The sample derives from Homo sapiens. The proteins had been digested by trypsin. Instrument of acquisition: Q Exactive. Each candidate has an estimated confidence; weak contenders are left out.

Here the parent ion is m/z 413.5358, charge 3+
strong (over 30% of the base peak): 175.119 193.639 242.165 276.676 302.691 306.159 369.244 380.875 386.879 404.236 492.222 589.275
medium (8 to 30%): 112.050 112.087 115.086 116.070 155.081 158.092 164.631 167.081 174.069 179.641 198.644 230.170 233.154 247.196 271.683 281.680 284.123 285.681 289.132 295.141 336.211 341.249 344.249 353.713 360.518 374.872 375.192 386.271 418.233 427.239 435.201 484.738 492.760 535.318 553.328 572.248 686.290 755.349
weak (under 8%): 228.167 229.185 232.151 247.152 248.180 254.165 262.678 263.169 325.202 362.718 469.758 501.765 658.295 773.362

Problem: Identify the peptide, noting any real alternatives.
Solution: [TMT6plex]-RPS[Phospho]PGEMR, confident

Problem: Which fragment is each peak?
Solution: 276.676 [b3-H3PO4^2]; 306.159 [y2]; 380.875 [prec-H3PO4^3]; 492.222 [y4]; 175.119 [y1]; 589.275 [y5]; 242.165 [b2^2]; 193.639 [b1^2]; 418.233 [b6-H3PO4^2]; 112.087 [R-NH3 immonium]; 158.092 [y1-NH3]; 230.170 [intact tag]; 284.123 [int. PGE]; 289.132 [y2-NH3]; 755.349 [y7-H3PO4]; 155.081 [int. PG]; 295.141 [y5^2]; 435.201 [y3]; 572.248 [y5-NH3]; 353.713 [b5-H3PO4^2]; 386.271 [b1]; 658.295 [y6-H3PO4]; 325.202 [b4-H3PO4^2]

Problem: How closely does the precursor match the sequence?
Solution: The calculated m/z is 413.5353, so the error is +1.1 ppm.

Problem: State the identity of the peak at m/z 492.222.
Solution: m/z 492.222 is y4: the last 4 residues (GEMR), charge 1+.